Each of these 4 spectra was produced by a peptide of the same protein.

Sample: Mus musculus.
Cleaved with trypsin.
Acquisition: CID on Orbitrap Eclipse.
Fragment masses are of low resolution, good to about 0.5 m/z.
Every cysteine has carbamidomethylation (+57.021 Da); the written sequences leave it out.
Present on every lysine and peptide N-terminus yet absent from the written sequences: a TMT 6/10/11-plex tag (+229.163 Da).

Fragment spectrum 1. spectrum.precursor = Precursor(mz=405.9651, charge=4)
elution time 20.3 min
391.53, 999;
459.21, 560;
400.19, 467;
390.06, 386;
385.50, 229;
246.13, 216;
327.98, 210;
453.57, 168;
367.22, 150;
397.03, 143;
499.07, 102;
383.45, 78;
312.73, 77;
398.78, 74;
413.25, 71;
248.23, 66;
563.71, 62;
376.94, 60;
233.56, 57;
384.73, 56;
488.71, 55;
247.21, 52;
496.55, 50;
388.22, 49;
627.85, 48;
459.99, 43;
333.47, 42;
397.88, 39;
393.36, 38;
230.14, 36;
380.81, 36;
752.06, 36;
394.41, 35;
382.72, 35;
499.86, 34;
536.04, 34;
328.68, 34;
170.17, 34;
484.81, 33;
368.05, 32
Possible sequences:
  HQEHRTEIDAR (0.99)
Peak labels:
| m/z | ion |
|---|---|
| 246.13 | y2 |
| 367.22 | b1 |
| 368.05 | b1 iso1 |
| 453.57 | b9-H2O 3+ or b9-NH3 3+ |
| 459.21 | b5 2+ |
| 499.07 | y8 2+ |
| 627.85 | y10 2+ |

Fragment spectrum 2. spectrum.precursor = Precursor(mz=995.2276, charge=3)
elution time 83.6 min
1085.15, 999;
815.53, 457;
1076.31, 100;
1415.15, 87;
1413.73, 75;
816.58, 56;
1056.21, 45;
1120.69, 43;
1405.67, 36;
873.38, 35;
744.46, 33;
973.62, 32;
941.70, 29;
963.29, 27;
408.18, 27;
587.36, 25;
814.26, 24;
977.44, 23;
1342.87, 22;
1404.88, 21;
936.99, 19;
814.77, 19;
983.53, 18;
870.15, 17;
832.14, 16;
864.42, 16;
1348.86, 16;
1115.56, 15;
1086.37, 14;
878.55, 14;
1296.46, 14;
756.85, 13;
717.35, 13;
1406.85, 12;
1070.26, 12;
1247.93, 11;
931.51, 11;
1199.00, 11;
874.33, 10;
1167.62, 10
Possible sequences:
  KLDPAQSASRENLLEEQGSIALR (0.99)
Peak labels:
| m/z | ion |
|---|---|
| 408.18 | b3 2+ |
| 587.36 | b1 |
| 744.46 | y7 |
| 814.26 | y14 2+ |
| 815.53 | b3 |
| 816.58 | b3 iso1 |
| 873.38 | y8 |
| 874.33 | y8 iso1 |
| 1056.21 | b15 2+ |
| 1076.31 | y20-H2O 2+ |
| 1085.15 | y20 2+ |
| 1120.69 | b16 2+ |
| 1342.87 | y12 |
| 1405.67 | b22 2+ |

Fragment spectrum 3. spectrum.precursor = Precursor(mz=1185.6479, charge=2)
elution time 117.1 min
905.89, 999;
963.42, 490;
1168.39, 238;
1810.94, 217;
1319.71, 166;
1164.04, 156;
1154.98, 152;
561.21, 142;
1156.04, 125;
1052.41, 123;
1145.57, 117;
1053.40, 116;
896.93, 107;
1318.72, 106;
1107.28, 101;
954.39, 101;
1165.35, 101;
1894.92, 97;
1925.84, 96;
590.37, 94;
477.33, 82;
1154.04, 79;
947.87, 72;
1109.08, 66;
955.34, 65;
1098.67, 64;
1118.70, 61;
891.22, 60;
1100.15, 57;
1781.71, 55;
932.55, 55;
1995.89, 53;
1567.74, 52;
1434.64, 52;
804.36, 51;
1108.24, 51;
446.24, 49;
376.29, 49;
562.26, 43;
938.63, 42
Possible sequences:
  TDDYGRDLSSVQTLLTK (0.99)
Peak labels:
| m/z | ion |
|---|---|
| 376.29 | y1 |
| 446.24 | b2 |
| 477.33 | y2 |
| 561.21 | b3 |
| 562.26 | b3 iso1 |
| 590.37 | y3 |
| 804.36 | y5 |
| 896.93 | y14-H2O 2+ or y14-NH3 2+ |
| 905.89 | y14 2+ |
| 932.55 | y6 |
| 963.42 | y15 2+ |
| 1052.41 | b7 |
| 1118.70 | y8 |
| 1165.35 | b8 |
| 1318.72 | y10 |

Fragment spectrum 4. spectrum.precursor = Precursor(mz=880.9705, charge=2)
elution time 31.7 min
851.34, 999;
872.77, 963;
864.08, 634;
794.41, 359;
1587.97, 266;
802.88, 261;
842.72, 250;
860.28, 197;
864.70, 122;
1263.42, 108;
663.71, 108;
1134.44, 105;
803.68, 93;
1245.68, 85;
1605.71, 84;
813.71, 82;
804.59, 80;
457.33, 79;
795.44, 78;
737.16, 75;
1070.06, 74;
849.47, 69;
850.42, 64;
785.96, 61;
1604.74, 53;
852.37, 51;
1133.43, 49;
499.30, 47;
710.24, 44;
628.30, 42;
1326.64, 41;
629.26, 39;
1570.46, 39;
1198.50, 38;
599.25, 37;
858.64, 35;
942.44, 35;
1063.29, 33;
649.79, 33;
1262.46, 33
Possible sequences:
  LREANQQQQFNR (0.99)
Peak labels:
| m/z | ion |
|---|---|
| 499.30 | b2 |
| 628.30 | b3 |
| 663.71 | b9 2+ |
| 794.41 | b11 2+ |
| 813.71 | b5 |
| 872.77 | p-NH3 2+ |
| 1133.43 | y9 |
| 1245.68 | y10-NH3 |
| 1262.46 | y10 |

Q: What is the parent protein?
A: Spectrin alpha chain, non-erythrocytic 1 (Sptan1, P16546).